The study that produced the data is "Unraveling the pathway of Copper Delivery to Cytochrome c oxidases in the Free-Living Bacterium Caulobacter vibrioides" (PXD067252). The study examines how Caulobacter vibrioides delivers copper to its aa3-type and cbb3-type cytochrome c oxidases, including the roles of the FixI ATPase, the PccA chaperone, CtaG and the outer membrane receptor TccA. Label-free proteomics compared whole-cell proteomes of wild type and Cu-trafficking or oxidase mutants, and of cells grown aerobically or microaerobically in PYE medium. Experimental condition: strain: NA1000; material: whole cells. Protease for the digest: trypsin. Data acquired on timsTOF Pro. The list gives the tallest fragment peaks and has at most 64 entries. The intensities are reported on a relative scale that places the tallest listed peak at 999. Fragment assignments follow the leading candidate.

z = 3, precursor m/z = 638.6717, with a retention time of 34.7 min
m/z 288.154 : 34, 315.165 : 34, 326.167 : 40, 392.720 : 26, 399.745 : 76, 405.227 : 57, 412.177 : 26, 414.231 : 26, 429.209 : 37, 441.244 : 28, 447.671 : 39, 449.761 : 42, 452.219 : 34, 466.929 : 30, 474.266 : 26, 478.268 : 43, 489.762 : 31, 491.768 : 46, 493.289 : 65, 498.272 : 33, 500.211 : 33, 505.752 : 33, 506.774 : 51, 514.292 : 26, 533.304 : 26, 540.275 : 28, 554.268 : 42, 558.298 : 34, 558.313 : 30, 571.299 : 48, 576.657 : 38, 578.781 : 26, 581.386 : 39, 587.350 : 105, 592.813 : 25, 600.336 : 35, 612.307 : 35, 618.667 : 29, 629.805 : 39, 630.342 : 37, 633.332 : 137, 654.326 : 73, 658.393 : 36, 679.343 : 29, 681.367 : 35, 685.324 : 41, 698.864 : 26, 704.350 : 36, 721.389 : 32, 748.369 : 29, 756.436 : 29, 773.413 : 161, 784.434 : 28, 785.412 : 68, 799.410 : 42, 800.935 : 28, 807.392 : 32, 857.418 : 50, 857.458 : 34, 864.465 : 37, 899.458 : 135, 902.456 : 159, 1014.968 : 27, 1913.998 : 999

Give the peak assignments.
b3 = 315.165, b7²⁺ = 392.720, b4-NH3 = 412.177, b4 = 429.209, int. ALQQ = 441.244, y4 = 474.266, b9²⁺ = 506.774, b5-NH3 = 540.275, b10²⁺ = 571.299, y5 = 587.350, y6 = 658.393, y12²⁺ = 679.343, a7 = 756.436, y7 = 773.413, b7 = 784.434, y15²⁺ = 864.465, b8 = 899.458, y8 = 902.456, precursor = 1913.998

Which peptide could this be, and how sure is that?
* DAKNKLNDLEDALQQAK [0.99]

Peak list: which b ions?
b3, b4, b7, b8, b9 and b10.

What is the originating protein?
Keratin, type II cytoskeletal 1 (KRT1, P04264, Homo sapiens), residues 439 to 455.

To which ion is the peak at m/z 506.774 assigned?
The signal at m/z 506.774 is annotated b9²⁺: the first 9 residues (DAKNKLNDL), charge 2+.